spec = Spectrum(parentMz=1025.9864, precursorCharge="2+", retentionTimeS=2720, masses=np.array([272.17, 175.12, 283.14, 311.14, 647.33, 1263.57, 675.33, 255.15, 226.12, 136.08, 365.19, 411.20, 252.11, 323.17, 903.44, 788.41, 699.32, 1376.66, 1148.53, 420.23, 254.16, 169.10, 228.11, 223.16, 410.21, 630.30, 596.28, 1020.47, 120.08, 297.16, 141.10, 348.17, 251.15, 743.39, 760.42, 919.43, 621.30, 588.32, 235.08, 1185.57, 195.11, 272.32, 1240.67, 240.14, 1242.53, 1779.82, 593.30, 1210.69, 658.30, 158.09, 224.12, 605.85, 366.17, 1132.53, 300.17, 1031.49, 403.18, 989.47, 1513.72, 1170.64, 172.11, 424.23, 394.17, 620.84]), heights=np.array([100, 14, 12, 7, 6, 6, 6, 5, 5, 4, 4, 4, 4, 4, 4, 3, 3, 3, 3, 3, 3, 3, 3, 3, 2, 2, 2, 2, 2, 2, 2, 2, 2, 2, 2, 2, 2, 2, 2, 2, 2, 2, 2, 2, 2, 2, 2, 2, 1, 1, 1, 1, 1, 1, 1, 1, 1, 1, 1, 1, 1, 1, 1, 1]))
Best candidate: YFLNHIDQTTTW(+15.99)QDPR
P(correct): 70%
Runners-up: anything else (confidence 30%)
Interpreted peaks: 272.17 (y2+), 175.12 (y1+), 283.14 (a2+), 311.14 (b2+), 647.33 (a5+), 1263.57 (y10+), 675.33 (b5+), 255.15 (y2-NH3+), 136.08 (Y immonium), 365.19 (internal-LNH), 252.11 (internal-NH), 903.44 (b7+), 788.41 (b6+), 699.32 (y5-H2O+), 1376.66 (y11+), 1148.53 (y9+), 254.16 (y2-H2O+), 223.16 (internal-HI-CO), 1020.47 (y8+), 120.08 (F immonium), 251.15 (internal-HI), 760.42 (a6+), 919.43 (y7+), 1779.82 (b14+), 658.30 (b5-NH3+), 158.09 (y1-NH3+), 224.12 (internal-NH-CO), 1132.53 (b9+), 1031.49 (b8+), 1513.72 (y12+), 424.23 (b3+)

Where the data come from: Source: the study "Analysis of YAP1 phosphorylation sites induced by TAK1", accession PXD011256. Sample organism: Homo sapiens. Sample details: strain: HEK293T; material: cells; genotype: Flag-YAP with HA-TAK1 overexpression; extract: anti-Flag immunoprecipitate (YAP). Protease: trypsin. The instrument was LTQ Orbitrap Elite, and the fragmentation method was HCD.